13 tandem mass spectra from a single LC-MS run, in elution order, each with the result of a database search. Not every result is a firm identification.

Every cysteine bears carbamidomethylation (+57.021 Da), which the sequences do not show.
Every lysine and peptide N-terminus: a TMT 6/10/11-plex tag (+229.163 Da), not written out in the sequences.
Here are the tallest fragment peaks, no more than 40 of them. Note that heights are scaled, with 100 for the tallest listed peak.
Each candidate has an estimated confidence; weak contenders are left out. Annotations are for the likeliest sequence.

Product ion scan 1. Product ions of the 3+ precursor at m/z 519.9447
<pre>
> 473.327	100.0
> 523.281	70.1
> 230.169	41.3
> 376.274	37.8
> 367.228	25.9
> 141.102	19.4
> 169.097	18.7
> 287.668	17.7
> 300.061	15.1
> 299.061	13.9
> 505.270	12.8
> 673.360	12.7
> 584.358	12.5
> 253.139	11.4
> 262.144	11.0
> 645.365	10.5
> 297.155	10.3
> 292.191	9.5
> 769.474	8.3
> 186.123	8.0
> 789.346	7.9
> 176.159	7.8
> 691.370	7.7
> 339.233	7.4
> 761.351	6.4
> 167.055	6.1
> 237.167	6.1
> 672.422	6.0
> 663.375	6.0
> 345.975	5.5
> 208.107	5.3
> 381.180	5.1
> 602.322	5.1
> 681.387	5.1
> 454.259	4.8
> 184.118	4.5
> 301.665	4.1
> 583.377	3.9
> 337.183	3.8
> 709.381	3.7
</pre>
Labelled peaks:
mz,ion
141.102,PA-CO internal
169.097,PA internal
184.118,b1++
230.169,whole tag
237.167,y2++
262.144,b3-H3PO4++
297.155,PAQ internal
337.183,PAPA internal
339.233,a1
367.228,b1
376.274,y1
454.259,b2
473.327,y2
523.281,b3-H3PO4
583.377,y3-H2O
584.358,y3-NH3
672.422,y4
691.370,b5-H3PO4
761.351,a5
769.474,y5
789.346,b5
Candidate: HSS[Phospho]PAPAQPK
Reliability: 98%
Modified residues: phosphorylation on S3 | Precursor error: +0.3 ppm | Measured neutral mass: 1556.812 Da

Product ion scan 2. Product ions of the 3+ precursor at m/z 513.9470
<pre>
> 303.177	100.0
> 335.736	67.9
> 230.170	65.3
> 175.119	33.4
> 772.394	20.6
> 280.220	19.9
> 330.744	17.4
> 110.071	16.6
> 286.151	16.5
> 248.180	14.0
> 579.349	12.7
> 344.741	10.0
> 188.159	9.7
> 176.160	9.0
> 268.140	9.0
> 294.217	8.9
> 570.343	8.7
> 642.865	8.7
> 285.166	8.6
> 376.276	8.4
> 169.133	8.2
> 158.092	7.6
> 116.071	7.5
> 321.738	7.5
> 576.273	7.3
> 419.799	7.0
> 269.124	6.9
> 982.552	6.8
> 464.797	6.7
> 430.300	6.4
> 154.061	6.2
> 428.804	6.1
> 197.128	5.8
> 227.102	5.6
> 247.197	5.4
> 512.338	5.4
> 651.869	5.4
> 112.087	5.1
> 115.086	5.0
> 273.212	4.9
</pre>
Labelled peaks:
mz,ion
112.087,imm(R-NH3)
158.092,y1-NH3
169.133,PV-CO internal
175.119,y1
197.128,PV internal
230.170,whole tag
285.166,y2-H2O
286.151,y2-NH3
294.217,b1++
303.177,y2
335.736,b2-H3PO4++
570.343,b7-H3PO4++
576.273,y5
772.394,y7
Candidate: KT[Phospho]PVASDQR
Reliability: 99%
Modified residues: phosphorylation on T2 | Precursor error: -2.1 ppm | Measured neutral mass: 1538.819 Da

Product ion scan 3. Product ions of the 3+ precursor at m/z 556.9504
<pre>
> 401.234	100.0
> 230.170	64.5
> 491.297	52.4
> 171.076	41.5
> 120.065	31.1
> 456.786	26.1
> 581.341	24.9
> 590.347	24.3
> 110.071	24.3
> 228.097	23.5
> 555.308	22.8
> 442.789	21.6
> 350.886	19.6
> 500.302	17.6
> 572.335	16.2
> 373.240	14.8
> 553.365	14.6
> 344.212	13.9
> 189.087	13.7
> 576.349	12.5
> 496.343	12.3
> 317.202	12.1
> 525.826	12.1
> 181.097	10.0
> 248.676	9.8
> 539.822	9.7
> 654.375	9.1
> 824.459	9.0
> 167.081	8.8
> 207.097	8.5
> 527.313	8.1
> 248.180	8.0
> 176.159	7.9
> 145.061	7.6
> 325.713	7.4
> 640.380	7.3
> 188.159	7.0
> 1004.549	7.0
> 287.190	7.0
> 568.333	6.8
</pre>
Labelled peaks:
mz,ion
120.065,y1
145.061,GS internal
189.087,y2-H2O
207.097,y2
230.170,whole tag
287.190,b1
344.212,b2
373.240,a3
401.234,b3
456.786,b6++
491.297,b7-H3PO4++
527.313,a5
539.822,b8-H3PO4++
555.308,b5
590.347,b9-H3PO4++
654.375,b10-H3PO4++
Candidate: GGGPGKS[Phospho]PTQGST
Reliability: 98%
Modified residues: phosphorylation on S7 | Precursor error: +0.5 ppm | Measured neutral mass: 1667.829 Da

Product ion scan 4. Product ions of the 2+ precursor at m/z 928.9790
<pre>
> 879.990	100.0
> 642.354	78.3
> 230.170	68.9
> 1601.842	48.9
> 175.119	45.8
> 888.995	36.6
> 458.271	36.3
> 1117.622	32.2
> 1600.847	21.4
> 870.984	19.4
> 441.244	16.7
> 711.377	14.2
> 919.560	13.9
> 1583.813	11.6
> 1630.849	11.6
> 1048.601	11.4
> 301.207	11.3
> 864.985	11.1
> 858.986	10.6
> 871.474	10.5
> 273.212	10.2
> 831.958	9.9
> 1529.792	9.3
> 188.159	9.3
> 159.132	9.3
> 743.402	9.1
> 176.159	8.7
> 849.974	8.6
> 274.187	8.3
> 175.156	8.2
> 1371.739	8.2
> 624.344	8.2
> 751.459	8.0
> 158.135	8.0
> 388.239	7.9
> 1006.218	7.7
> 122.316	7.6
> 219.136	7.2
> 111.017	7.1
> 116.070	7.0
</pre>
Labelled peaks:
mz,ion
175.119,y1
230.170,whole tag
273.212,a1
274.187,y2
301.207,b1
388.239,b2
441.244,y4-NH3
458.271,y4
624.344,y6-H2O
642.354,y6
711.377,y7-H3PO4
743.402,b11-H3PO4++
879.990,prec-H3PO4++
919.560,b5
1048.601,b6
1117.622,b7-H3PO4
1371.739,y11-H3PO4
Candidate: ASSSKES[Phospho]PSPSVR
Reliability: 98%
Modified residues: phosphorylation on S7 | Precursor error: -0.6 ppm | Measured neutral mass: 1855.943 Da

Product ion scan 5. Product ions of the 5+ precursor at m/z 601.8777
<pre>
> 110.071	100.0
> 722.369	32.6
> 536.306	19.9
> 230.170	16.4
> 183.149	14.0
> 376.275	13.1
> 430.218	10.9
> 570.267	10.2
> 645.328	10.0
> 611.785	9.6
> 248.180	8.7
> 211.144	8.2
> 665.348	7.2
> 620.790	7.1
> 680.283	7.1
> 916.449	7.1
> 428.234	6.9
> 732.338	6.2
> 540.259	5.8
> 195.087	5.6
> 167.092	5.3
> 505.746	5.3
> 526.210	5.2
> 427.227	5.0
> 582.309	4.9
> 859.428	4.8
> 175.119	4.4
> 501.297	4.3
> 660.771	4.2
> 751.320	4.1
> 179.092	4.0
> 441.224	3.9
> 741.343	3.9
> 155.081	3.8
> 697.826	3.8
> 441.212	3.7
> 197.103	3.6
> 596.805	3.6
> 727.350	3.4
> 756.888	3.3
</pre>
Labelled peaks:
mz,ion
110.071,imm(H)
155.081,PG internal
167.092,GH-CO internal
183.149,PL-CO internal
195.087,GH internal
211.144,PL internal
230.170,whole tag
376.275,y1
430.218,y5++
441.224,b6-H3PO4++
501.297,b2
505.746,b7-H3PO4++
536.306,y2
540.259,y7++
570.267,b8-H3PO4++
596.805,y8++
620.790,b9-H3PO4++
645.328,y9++
660.771,b9-H2O++
665.348,y3
697.826,b11-H3PO4++
722.369,y4
741.343,b12-H3PO4++
859.428,y5
916.449,y6
Candidate: RDSSS[Phospho]HEETPGSHPLYGHGECK
Reliability: 40%
Could also be: RDSS[Phospho]SHEETPGSHPLYGHGECK 35%; RDS[Phospho]SSHEETPGSHPLYGHGECK 25%
Localization is not certain.
Measured neutral mass: 3004.352 Da

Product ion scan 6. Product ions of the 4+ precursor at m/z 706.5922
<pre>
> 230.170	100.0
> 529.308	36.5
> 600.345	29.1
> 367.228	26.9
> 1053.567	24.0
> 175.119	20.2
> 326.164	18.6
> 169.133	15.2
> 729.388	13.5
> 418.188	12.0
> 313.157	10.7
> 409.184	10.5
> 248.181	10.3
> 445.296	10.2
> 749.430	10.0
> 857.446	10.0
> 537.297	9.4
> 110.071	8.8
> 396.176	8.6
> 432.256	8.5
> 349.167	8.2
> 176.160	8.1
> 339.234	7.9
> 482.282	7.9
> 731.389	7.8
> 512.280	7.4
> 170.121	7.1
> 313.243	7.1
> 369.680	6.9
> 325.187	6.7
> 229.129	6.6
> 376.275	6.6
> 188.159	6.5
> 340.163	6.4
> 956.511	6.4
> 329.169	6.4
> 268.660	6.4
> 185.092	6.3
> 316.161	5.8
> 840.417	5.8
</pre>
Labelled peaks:
mz,ion
110.071,imm(H)
175.119,y1
185.092,PS internal
229.129,y2-NH3
230.170,whole tag
325.187,PVQ internal
339.234,a1
349.167,b4-H3PO4++
367.228,b1
432.256,y4
445.296,SK internal
512.280,y5-NH3
529.308,y5
537.297,b3-H3PO4
600.345,y6
729.388,y7
749.430,y12++
840.417,y8-NH3
857.446,y8
956.511,y9
1053.567,y10
Candidate: HTS[Phospho]CSSAGNDSKPVQEAPSVAR
Reliability: 50%
Could also be: HT[Phospho]SCSSAGNDSKPVQEAPSVAR 35%; HTSCS[Phospho]SAGNDSKPVQEAPSVAR 5%; HTSCSS[Phospho]AGNDSKPVQEAPSVAR 5%
Localization is not certain.
Measured neutral mass: 2822.340 Da

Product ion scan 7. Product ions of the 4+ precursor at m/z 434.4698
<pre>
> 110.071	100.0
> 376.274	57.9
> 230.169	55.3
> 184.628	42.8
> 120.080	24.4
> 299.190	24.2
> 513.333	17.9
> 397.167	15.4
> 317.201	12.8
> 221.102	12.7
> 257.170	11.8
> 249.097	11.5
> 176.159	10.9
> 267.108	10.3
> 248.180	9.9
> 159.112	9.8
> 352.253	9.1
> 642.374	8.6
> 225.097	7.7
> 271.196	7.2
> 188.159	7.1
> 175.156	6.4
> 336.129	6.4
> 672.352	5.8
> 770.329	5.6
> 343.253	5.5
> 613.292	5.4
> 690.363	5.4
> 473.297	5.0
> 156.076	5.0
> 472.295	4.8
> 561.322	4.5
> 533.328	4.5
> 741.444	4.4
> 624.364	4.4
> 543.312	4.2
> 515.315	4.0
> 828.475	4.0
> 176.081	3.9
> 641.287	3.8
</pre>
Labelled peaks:
mz,ion
110.071,imm(H)
120.080,imm(F)
225.097,HS internal
230.169,whole tag
249.097,EH-H2O internal
257.170,y2++
267.108,EH internal
376.274,y1
397.167,b1
513.333,y2
543.312,b3-H3PO4
613.292,a3
624.364,y3-H2O
641.287,b3
642.374,y3
672.352,b4-H3PO4
741.444,y4
770.329,b4
828.475,y5
Candidate: S[Phospho]PFEHSVEHK
Reliability: 95%
Modified residues: phosphorylation on S1 | Precursor error: -2.5 ppm | Measured neutral mass: 1733.850 Da

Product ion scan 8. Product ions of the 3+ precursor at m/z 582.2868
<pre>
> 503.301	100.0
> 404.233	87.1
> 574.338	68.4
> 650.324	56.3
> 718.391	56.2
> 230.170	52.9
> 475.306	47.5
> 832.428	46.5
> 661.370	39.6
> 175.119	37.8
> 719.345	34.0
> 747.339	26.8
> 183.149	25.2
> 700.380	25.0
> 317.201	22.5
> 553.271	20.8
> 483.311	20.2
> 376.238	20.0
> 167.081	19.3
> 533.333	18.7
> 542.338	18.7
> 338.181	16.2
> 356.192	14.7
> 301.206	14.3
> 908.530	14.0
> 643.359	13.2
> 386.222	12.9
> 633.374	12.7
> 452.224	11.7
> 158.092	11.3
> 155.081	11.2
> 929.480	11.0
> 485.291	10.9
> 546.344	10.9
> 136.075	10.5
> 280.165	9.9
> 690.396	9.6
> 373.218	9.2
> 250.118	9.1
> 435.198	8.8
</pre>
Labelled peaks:
mz,ion
136.075,imm(Y)
155.081,GP internal
158.092,y1-NH3
175.119,y1
230.170,whole tag
317.201,b1
338.181,y2
376.238,a2
386.222,b2-H2O
404.233,b2
435.198,y3-NH3
452.224,y3
475.306,a3
485.291,b3-H2O
503.301,b3
546.344,a4
553.271,y4
574.338,b4
633.374,a5
643.359,b5-H2O
650.324,y5
661.370,b5
690.396,a6
700.380,b6-H2O
718.391,b6
719.345,y6-H3PO4
832.428,y7-H3PO4
929.480,y8-H3PO4
Candidate: SSVASGPIS[Phospho]PTNYR
Reliability: 99%
Modified residues: phosphorylation on S9 | Precursor error: -0.6 ppm | Measured neutral mass: 1743.839 Da

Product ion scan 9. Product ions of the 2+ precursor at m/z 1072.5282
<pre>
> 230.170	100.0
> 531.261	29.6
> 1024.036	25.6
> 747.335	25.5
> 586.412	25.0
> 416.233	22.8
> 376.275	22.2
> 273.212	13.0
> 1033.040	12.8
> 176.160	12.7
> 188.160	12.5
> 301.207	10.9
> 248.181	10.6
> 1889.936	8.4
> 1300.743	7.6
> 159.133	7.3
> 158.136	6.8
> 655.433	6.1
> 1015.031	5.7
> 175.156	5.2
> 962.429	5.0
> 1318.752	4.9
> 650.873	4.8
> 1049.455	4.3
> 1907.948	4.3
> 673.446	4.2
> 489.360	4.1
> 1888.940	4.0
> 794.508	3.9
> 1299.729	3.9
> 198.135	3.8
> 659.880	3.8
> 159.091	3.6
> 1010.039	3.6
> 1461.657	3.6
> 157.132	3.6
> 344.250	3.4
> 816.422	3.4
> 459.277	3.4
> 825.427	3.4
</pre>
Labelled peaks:
mz,ion
159.091,imm(W)
230.170,whole tag
273.212,a1
301.207,b1
376.275,y1
416.233,b2
489.360,y2
531.261,b3
586.412,y3
655.433,y4-H3PO4
747.335,b5
962.429,b7
1049.455,b8
1299.729,y9-H3PO4
Candidate: ADDTDSQSWRS[Phospho]PLK
Reliability: 90%
Could also be: ADDTDSQS[Phospho]WRSPLK 5%
Localization is not certain.
Modified residues: phosphorylation on S11 | Precursor error: +3.1 ppm | Measured neutral mass: 2143.042 Da

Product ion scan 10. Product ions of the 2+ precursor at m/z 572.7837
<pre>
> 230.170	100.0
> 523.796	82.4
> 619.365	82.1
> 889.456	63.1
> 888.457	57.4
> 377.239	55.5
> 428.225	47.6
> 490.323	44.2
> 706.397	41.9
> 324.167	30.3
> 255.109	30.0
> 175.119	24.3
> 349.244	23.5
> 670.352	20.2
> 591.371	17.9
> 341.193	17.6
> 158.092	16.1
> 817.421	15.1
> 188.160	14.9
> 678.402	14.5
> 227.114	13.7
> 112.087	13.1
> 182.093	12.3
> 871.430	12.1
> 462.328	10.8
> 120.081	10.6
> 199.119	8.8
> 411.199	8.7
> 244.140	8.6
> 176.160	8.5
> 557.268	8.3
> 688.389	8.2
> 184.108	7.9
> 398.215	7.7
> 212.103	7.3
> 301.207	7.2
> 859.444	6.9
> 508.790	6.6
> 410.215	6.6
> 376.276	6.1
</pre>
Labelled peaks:
mz,ion
112.087,imm(R-NH3)
120.081,imm(F)
158.092,y1-NH3
175.119,y1
230.170,whole tag
244.140,y2-H3PO4
341.193,y3-H3PO4
349.244,a1
377.239,b1
428.225,y4-H3PO4
462.328,a2
490.323,b2
523.796,prec-H3PO4++
557.268,y5-H3PO4
591.371,a3
619.365,b3
670.352,y6-H3PO4
678.402,a4
688.389,b4-H2O
706.397,b4
Candidate: FLESPS[Phospho]R
Reliability: 99%
Modified residues: phosphorylation on S6 | Precursor error: +0.0 ppm | Measured neutral mass: 1143.553 Da

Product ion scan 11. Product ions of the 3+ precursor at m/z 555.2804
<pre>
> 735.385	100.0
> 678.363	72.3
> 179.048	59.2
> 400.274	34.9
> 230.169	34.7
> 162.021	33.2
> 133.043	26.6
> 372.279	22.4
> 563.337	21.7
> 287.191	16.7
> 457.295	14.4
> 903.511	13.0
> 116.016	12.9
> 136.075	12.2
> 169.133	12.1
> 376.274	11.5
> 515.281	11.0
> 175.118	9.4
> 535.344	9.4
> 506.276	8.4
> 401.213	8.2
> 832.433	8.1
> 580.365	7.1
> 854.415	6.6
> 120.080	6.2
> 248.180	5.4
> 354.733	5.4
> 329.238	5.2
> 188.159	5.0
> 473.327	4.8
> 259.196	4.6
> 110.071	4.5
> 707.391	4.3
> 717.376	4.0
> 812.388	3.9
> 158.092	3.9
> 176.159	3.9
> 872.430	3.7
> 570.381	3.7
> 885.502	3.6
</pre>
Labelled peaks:
mz,ion
158.092,y1-NH3
175.118,y1
230.169,whole tag
329.238,b1
401.213,y3
457.295,b2
570.381,b3
812.388,y8-H2O
Candidate: VQIS[Phospho]PDSGGLPER
Reliability: 55%
Could also be: VQISPDS[Phospho]GGLPER 35%
Localization is not certain.
Measured neutral mass: 1662.819 Da

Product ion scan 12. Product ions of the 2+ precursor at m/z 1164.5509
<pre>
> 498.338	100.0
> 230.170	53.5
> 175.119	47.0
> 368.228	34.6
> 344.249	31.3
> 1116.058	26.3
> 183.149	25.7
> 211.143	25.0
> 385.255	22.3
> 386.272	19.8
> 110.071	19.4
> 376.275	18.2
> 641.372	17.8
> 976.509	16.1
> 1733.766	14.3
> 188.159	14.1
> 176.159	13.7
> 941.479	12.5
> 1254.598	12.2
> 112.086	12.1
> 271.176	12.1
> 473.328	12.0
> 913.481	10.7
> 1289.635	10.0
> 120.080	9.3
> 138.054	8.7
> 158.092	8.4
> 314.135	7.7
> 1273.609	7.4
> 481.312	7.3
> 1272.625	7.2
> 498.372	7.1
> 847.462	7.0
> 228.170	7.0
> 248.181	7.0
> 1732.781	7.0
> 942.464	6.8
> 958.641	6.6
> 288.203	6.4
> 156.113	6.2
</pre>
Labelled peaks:
mz,ion
112.086,imm(R-NH3)
120.080,imm(F)
158.092,y1-NH3
175.119,y1
183.149,LP-CO internal
211.143,LP internal
230.170,whole tag
271.176,y2-NH3
288.203,y2
314.135,PTD internal
368.228,y3-NH3
385.255,y3
386.272,b1
481.312,y4-NH3
498.338,y4
641.372,b3-H3PO4
847.462,y7
941.479,b6-H3PO4
976.509,y8
1254.598,b9-H3PO4
1289.635,y11
1732.781,b13-H3PO4
Candidate: RWS[Phospho]GNEPTDEFSDLPLR
Reliability: 98%
Modified residues: phosphorylation on S3 | Precursor error: +3.7 ppm | Measured neutral mass: 2327.087 Da

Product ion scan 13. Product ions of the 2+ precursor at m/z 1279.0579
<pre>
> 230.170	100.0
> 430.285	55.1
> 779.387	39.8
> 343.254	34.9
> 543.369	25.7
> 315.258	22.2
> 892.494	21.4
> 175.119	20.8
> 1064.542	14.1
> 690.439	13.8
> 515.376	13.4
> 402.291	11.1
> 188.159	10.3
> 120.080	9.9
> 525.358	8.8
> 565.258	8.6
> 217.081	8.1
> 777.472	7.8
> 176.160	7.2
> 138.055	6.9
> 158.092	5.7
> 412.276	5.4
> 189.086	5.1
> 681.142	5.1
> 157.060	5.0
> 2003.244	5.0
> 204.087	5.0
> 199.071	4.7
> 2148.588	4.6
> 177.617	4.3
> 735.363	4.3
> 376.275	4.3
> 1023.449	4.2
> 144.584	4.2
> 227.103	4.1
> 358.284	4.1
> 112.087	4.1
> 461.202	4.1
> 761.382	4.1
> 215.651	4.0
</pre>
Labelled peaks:
mz,ion
112.087,imm(R-NH3)
120.080,imm(F)
158.092,y1-NH3
175.119,y1
189.086,SE-CO internal
199.071,SE-H2O internal
217.081,SE internal
230.170,whole tag
315.258,a1
343.254,b1
402.291,a2
412.276,b2-H2O
430.285,b2
461.202,y4-NH3
515.376,a3
525.358,b3-H2O
543.369,b3
565.258,y5
690.439,b4
761.382,y7-H2O
777.472,b5
779.387,y7
892.494,b6
1023.449,y9
1064.542,b8
Candidate: LSLFSDGDSSES[Phospho]EDTLSSSER
Reliability: 35%
Could also be: LSLFSDGDSS[Phospho]ESEDTLSSSER 35%; LSLFSDGDS[Phospho]SESEDTLSSSER 25%
Localization is not certain.
Measured neutral mass: 2556.101 Da

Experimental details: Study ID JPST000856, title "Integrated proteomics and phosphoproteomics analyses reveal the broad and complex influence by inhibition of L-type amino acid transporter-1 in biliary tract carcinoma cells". The sample was sourced from Homo sapiens. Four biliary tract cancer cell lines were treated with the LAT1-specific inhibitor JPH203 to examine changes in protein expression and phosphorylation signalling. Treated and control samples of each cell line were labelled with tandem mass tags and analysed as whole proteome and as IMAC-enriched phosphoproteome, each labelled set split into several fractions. Sample details: strain: KKU-100; material: biliary tract cancer cells; extract: IMAC phosphopeptide enrichment. Enzymatic digestion was performed using trypsin. Spectra from Q Exactive.